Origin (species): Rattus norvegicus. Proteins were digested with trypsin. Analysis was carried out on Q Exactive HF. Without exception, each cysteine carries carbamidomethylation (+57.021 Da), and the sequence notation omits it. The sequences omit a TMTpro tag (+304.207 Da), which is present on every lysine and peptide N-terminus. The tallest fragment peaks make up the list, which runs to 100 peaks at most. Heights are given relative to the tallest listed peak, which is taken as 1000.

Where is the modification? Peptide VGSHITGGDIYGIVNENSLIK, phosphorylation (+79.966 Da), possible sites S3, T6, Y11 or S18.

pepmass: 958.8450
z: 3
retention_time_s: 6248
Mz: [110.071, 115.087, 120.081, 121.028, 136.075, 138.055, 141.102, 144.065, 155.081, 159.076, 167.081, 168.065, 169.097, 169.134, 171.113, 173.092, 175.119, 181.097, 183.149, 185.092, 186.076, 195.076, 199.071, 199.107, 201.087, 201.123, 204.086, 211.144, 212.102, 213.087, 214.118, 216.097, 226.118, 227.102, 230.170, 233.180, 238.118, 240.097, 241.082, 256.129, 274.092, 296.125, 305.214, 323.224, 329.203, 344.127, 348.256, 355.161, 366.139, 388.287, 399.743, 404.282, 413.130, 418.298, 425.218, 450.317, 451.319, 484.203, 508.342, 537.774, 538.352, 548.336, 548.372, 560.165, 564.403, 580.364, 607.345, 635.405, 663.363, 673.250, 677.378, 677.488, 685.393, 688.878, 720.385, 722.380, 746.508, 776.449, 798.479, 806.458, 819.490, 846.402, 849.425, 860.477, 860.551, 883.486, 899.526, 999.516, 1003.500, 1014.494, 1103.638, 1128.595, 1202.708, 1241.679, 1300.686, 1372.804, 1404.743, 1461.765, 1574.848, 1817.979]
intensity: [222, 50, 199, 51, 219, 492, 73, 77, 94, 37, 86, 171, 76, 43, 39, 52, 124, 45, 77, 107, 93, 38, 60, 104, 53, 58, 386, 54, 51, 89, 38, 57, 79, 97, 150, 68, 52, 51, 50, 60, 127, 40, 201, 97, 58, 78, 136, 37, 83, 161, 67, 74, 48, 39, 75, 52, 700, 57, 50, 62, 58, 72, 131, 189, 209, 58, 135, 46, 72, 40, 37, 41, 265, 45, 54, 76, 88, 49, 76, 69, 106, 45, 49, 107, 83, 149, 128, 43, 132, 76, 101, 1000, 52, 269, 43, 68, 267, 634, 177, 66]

The site that agrees with b11 at 1404.743, b12 at 1461.765 and b13 at 1574.848 is S18 and not Y11. Placement on S18 fits b9 at 1128.595, b10 at 1241.679 and b12 at 1461.765; placement on T6 does not. Ion evidence (b9 at 1128.595, b10 at 1241.679 and b12 at 1461.765) fits S18, not S3. The site turns out to be S18: VGSHITGGDIYGIVNENS[Phospho]LIK.

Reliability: 0.99
Peak assignments: {"y1": 451.319, "y2": 564.403, "y3": 677.488, "y8": 1300.686, "b1": 404.282, "b3": 548.336, "b4": 685.393, "b5": 798.479, "b5^2": 399.743, "b6": 899.526, "b9": 1128.595, "b10": 1241.679, "b11": 1404.743, "b12": 1461.765, "b13": 1574.848, "y4-H3PO4": 746.508, "y5-H3PO4": 860.551, "y7-H3PO4": 1103.638, "y8-H3PO4": 1202.708, "y10-H3PO4": 1372.804, "b12-H2O^2": 722.380, "int TG": 159.076, "int GI": 171.113, "int VN": 214.118, "int TGG": 216.097, "imm. H": 110.071, "imm. Y": 136.075, "intact tag": 305.214}